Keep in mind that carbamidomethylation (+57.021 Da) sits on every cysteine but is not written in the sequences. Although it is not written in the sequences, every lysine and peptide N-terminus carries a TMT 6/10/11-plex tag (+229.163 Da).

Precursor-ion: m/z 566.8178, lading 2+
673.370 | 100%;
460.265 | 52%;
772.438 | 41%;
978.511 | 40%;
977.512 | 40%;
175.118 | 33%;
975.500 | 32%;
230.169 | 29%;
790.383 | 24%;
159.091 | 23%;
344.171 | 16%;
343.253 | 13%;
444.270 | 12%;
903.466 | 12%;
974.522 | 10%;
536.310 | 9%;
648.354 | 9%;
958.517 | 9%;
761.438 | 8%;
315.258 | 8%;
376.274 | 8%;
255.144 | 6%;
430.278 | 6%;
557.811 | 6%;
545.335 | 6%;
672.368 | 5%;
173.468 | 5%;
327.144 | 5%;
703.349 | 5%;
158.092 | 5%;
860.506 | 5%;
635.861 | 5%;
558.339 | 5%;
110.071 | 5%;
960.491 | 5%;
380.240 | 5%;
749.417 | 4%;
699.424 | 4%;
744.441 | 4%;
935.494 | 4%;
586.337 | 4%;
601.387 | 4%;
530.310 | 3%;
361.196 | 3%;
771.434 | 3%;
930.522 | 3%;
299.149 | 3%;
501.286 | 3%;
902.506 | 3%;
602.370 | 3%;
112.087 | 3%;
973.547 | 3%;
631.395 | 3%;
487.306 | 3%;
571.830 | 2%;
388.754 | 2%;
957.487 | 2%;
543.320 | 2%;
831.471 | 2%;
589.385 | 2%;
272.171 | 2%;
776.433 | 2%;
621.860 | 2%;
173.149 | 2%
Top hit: LSGADVWR
Confidence: almost certain, 99%
Could also be: nothing close
Precursor error: -2.6 ppm | Matched intensity: 56% | Cleavages seen: 7 of 7 | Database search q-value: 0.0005 | From protein: Alanine--tRNA ligase (ALA1, G0SF58) | Species: Chaetomium thermophilum | Neutral mass: 1131.621 Da
Assignments:
y1: 175.118
y2: 361.196
y3: 460.265
y6: 703.349
y7: 790.383
b1: 343.253
b3: 487.306
b4: 558.339
b5: 673.370
b6: 772.438
b7: 958.517
y1-NH3: 158.092
y2-NH3: 344.171
a1: 315.258
a6: 744.441
a7: 930.522
precursor-H2O²⁺: 557.811
imm(R-NH3): 112.087
imm(W): 159.091
cleaved tag: 230.169

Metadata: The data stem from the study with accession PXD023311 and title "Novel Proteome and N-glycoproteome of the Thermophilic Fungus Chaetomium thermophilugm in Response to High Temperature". The sample derives from Thermochaetoides thermophila. Conditions of this sample: strain: CGMCC 3.17990; material: mycelium; medium: CCM medium; time: 3 days growth; temperature: 30, 50 and 55 °C mixed in one TMT set; fraction: 11. The digesting enzyme was trypsin. The peptide ions were fragmented by HCD; the mass spectrometer was Q Exactive Plus.